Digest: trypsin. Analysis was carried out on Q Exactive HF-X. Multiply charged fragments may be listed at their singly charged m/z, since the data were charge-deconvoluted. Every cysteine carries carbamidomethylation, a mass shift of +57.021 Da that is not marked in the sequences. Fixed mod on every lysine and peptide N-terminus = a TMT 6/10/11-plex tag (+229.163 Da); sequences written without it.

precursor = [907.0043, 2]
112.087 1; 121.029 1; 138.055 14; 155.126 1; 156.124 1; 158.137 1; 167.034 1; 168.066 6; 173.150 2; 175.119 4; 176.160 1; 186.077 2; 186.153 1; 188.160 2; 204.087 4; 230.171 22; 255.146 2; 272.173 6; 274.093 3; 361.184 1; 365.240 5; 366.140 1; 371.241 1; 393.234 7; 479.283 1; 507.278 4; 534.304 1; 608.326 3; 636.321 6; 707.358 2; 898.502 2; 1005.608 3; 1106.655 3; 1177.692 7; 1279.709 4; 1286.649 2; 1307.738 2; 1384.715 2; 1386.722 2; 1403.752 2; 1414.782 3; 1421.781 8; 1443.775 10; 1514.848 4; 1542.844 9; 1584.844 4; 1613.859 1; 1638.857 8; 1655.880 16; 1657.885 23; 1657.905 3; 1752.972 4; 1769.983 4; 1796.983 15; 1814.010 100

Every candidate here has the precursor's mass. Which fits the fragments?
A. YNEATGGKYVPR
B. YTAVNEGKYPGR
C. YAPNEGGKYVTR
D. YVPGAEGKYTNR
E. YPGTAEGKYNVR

The answer is A, YNEATGGKYVPR.

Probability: 0.99
Identified fragments: 112.087 (immonium R-NH3), 175.119 (y1), 230.171 (whole tag), 255.146 (y2-NH3), 272.173 (y2), 365.240 (a1), 371.241 (y3), 393.234 (b1), 479.283 (a2), 507.278 (b2), 534.304 (y4), 608.326 (a3), 636.321 (b3), 707.358 (b4), 1005.608 (y7), 1106.655 (y8), 1177.692 (y9), 1279.709 (b8), 1403.752 (y11-NH3)